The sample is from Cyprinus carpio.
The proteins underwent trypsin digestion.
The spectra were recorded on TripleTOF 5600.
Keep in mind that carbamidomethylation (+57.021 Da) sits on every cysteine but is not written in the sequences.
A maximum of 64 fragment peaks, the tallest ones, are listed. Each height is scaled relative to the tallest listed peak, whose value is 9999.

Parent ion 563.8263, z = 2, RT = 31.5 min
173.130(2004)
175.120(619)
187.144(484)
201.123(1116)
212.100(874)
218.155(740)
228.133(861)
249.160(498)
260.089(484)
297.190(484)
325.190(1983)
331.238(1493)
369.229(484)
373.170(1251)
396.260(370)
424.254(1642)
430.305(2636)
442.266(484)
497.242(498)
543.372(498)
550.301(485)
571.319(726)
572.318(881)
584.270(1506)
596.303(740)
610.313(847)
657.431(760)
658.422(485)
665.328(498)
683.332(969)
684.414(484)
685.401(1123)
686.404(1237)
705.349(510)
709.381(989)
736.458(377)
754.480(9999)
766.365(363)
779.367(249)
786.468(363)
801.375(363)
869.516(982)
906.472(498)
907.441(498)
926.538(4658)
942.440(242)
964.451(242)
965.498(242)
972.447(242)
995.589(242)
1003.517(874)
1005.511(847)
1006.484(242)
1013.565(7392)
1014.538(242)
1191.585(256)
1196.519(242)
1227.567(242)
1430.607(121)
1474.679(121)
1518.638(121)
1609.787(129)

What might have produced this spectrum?
* LSGDPNIVIAK | near certain, 99%

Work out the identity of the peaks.
y3+ at 331.24, y4+ at 430.31, y6+ at 657.43, y7+ at 754.48, y8+ at 869.52, y9+ at 926.54, y10+ at 1013.57, b2+ at 201.12, b4+ at 373.17, b6+ at 584.27, y7-NH3++ at 369.23, a2+ at 173.13, int. NI at 228.13, int. SGD at 260.09, int. PNI at 325.19, int. PNIV at 424.25

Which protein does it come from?
Protein disulfide-isomerase (LOC109066466, A0A8C1PP95), residues 421 to 431 (not unique: other genes encoding it, 11).

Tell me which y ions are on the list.
y3, y4, y6, y7, y8, y9 and y10.

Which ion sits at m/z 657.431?
The peak at m/z 657.431 is the ion y6+, which here means the last 6 residues (NIVIAK), charge 1+.

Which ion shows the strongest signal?
That peak, m/z 754.480, is y7+: the last 7 residues (PNIVIAK), charge 1+.